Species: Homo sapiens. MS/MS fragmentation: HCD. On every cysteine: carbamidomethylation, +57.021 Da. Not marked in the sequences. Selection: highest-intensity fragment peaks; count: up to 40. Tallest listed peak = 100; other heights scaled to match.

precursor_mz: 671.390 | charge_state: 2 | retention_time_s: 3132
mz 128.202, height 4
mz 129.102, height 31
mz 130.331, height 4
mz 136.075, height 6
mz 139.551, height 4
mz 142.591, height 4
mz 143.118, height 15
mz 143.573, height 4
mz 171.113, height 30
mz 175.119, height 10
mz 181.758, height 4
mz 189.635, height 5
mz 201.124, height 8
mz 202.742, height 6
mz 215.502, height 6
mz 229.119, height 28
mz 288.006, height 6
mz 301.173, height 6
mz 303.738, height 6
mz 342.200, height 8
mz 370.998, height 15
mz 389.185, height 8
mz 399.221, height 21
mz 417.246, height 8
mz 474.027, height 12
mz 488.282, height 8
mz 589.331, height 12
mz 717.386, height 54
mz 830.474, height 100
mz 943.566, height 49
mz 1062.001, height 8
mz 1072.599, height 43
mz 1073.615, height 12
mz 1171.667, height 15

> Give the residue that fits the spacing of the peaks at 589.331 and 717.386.
The match is glutamine (Q): gap 128.055, residue mass 128.059.

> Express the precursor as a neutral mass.
Neutral mass: 1340.765 Da; formula: (m/z − 1.00728) × 2.

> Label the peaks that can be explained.
y1 +R (175.119); y3 +LE (417.246); y4 +A (488.282); y5 +T (589.331); y6 +Q (717.386); y7 +L (830.474); y9 +EI (1072.599); y10 +V (1171.667); b2 +AV (171.113); b4 +VE (399.221); a2 (143.118); internal VE-CO (201.124); internal VE (229.119); internal VEI (342.200)

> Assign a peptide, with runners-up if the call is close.
AVVEILQTALER (prob. 99%)